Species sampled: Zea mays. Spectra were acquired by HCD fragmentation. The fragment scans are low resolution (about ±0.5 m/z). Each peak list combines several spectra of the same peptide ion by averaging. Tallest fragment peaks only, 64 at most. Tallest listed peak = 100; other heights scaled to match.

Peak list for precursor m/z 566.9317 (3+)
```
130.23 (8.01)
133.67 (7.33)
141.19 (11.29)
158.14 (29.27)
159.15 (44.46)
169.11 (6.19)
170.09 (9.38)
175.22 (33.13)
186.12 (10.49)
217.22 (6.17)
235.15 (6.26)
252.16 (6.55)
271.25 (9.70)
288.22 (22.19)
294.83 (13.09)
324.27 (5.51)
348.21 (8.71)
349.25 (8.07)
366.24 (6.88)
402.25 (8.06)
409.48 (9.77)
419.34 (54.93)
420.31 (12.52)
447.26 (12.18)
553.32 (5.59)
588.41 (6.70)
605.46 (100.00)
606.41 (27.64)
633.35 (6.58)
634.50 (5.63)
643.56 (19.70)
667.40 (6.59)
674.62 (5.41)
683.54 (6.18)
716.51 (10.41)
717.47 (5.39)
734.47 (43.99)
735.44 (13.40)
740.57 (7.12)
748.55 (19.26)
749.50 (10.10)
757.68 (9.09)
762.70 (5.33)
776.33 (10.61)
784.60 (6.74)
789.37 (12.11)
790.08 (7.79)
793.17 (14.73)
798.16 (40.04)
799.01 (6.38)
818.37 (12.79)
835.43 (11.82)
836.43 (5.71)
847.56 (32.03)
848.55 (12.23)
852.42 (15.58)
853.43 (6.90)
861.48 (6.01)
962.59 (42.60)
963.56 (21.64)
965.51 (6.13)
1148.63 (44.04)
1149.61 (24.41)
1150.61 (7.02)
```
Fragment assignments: {"175.22": "y1 +R", "288.22": "y2 +I", "419.34": "y3 +M", "605.46": "y4 +W", "734.47": "y5 +E", "847.56": "y6 +L", "962.59": "y7 +D", "1148.63": "y8 +W", "643.56": "y9^2 +H", "757.68": "y11^2 +NN", "793.17": "y12^2 +A", "186.12": "b2 +NA", "852.42": "b7", "965.51": "b8 +L", "271.25": "y2-17", "402.25": "y3-17", "588.41": "y4-17", "716.51": "y5-18", "748.55": "y11-18^2", "169.11": "b2-17", "835.43": "b7-17", "158.14": "a2 or y1-17", "159.15": "W immonium", "420.31": "y3 13C", "606.41": "y4 13C", "735.44": "y5 13C", "836.43": "b7-17 13C", "848.55": "y6 13C", "853.43": "b7 13C", "963.56": "y7 13C", "1149.61": "y8 13C"}
Interpretation: NANNHWDLEWMIR
Confidence: 99%
Formula: C75H107N23O21S
Intensity explained: 71%
Residues whose order the peaks leave open: none